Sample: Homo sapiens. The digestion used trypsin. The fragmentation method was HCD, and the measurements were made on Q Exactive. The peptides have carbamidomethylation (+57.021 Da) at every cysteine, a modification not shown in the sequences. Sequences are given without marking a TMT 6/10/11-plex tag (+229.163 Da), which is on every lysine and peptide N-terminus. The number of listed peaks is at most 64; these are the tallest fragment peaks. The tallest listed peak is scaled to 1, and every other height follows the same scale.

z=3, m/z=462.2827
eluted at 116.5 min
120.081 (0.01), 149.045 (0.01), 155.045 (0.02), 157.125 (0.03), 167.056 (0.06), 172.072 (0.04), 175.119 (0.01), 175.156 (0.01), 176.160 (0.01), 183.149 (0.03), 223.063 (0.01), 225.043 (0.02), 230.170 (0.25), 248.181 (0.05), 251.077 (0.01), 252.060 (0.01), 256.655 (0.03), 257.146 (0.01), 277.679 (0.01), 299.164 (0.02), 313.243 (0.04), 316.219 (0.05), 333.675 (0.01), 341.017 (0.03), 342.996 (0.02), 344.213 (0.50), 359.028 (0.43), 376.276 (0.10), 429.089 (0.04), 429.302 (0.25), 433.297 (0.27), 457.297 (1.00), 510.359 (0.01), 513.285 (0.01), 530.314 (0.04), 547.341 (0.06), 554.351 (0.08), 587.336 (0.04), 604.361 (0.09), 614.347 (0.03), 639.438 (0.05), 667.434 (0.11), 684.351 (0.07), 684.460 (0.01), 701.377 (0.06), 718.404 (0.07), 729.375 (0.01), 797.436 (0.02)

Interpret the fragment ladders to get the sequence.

For precursor m/z 462.2827 and charge 3+: neutral mass 1383.826 Da.

Stepping through the y ions from the C-terminus, beginning from water plus a proton (19.018):
y1 376.276: +357.258 = K(+229.16)
y2 433.297: +57.021 = G
y3 547.341: +114.044 = N
y4 604.361: +57.020 = G
y5 718.404: +114.043 = N
Subtracting the last y ion from MH+: 666.43 = a gap of unknown composition

b ladder, starting at 1.007 for a proton, read from the N-terminus:
b1 344.213: +343.206 = N with the terminal +229.16
b2 457.297: +113.084 = L/I
b3 554.351: +97.054 = P
b4 667.434: +113.083 = L/I

Peptide matched to the spectrum: NLPINGNGK, computed mass 1383.824 Da. These steps cannot tell L from I.

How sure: 99%
What each peak is: {"y1 +K": 376.276, "y2 +G": 433.297, "y3 +N": 547.341, "y4 +G": 604.361, "y5 +N": 718.404, "b1 +N": 344.213, "b2 +L": 457.297, "b3 +P": 554.351, "b4 +I": 667.434, "y3-17": 530.314, "y4-17": 587.336, "y5-17": 701.377, "a1": 316.219, "a2": 429.302, "a4": 639.438, "int(NG)": 172.072, "cleaved tag": 230.170}